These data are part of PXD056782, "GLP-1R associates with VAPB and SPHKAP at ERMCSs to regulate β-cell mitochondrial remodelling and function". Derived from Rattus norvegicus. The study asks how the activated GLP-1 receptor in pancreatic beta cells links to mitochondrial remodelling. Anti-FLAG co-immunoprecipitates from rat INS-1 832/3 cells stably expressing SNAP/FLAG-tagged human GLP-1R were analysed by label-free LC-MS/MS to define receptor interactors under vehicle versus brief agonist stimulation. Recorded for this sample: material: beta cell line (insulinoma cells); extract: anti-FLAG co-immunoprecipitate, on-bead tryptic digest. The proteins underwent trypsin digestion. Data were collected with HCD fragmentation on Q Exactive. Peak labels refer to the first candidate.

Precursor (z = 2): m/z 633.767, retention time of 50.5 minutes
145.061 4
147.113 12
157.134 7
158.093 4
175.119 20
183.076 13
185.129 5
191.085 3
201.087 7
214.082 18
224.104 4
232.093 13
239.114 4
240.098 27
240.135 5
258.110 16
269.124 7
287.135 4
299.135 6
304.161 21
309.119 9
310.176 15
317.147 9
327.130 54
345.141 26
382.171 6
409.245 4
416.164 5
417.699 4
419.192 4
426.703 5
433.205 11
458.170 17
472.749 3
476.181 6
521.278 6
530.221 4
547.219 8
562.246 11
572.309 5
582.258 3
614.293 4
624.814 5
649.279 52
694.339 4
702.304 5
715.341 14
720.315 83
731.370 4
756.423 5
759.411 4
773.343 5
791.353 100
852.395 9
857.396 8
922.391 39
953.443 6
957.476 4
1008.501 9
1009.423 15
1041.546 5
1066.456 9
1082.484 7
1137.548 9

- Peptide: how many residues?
  Number of residues: 12.

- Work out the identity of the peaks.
  y1 +R = 175.12; y2 +E = 304.16; y3 +E = 433.21; y4 +E = 562.25; y5 +S = 649.28; y6 +A = 720.32; y7 +A = 791.35; y8 +M = 922.39; y9 +S = 1009.42; y10 +G = 1066.46; b2 +[+42.0106]-AS = 201.09; b3 +G = 258.11; b4 +S = 345.14; b5 +M = 476.18; b6 +A = 547.22; y1-NH3 = 158.09; y2-NH3 = 287.14; y6-H2O = 702.30; y7-H2O = 773.34; b2-H2O = 183.08; b3-H2O = 240.10; b4-H2O = 327.13; b5-H2O = 458.17; a4 = 317.15; int(SG) = 145.06; int(SGS-H2O) = 214.08; int(SGS) = 232.09

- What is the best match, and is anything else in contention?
  [+42.0106]-ASGSMAASEEER
Probability: 0.99
Other possibilities: none in contention
Apparently also in the isolation window: KESYSVYVYK [z=2] - y1 = 147.11; y2 = 310.18; y3 = 409.25; y4 = 572.31; b6 = 694.34; y8 = 1008.50; y9 = 1137.55